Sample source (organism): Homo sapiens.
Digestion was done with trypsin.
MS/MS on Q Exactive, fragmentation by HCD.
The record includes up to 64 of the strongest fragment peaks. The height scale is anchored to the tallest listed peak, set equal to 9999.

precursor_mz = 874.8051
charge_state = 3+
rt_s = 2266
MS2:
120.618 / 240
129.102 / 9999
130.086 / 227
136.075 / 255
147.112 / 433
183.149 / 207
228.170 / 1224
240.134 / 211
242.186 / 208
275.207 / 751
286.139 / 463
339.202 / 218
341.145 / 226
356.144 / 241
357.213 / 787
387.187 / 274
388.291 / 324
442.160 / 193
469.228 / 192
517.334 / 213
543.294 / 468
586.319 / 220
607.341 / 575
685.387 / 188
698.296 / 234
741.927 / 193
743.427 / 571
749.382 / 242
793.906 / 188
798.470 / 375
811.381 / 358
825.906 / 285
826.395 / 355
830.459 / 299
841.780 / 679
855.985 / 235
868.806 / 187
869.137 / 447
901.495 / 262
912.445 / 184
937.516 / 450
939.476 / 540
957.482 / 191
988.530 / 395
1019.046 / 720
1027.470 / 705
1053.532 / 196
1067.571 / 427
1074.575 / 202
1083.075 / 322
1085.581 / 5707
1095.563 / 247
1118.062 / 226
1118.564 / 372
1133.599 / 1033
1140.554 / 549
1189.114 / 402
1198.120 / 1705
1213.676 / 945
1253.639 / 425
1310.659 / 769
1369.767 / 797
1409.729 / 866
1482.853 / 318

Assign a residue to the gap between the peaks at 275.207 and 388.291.
The gap equals 113.084 and corresponds to leucine or isoleucine (L/I), which has a residue mass of 113.084.

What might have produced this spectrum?
VKETQYYDILGVKPSASPEEIKK (prob. 0.99)

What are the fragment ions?
129.102 (y1-H2O), 130.086 (y1-NH3), 136.075 (imm(Y)), 147.112 (y1), 228.170 (b2), 242.186 (internal IK), 275.207 (y2), 339.202 (b3-H2O), 356.144 (internal PEE), 357.213 (b3), 388.291 (y3), 442.160 (internal YYD), 469.228 (internal PEEI), 517.334 (y4), 543.294 (y10(2+)), 586.319 (b5), 607.341 (y11(2+)), 685.387 (y13(2+)), 741.927 (y14(2+)), 743.427 (y6), 749.382 (b6), 798.470 (y15(2+)), 830.459 (y7), 841.780 (y22(3+)), 855.985 (y16(2+)), 868.806 (precursor-H2O(3+)), 869.137 (precursor-H2O(3+) M+1), 901.495 (y8), 912.445 (b7), 937.516 (y17(2+)), 988.530 (y9), 1019.046 (y18(2+)), 1027.470 (b8), 1053.532 (b19(2+)), 1067.571 (y10-H2O), 1083.075 (y19(2+)), 1085.581 (y10), 1118.062 (b20(2+)), 1118.564 (b20(2+) M+1), 1133.599 (y20(2+)), 1140.554 (b9), 1189.114 (y21-H2O(2+)), 1198.120 (y21(2+)), 1213.676 (y11), 1253.639 (b10), 1310.659 (b11), 1369.767 (y13), 1409.729 (b12), 1482.853 (y14)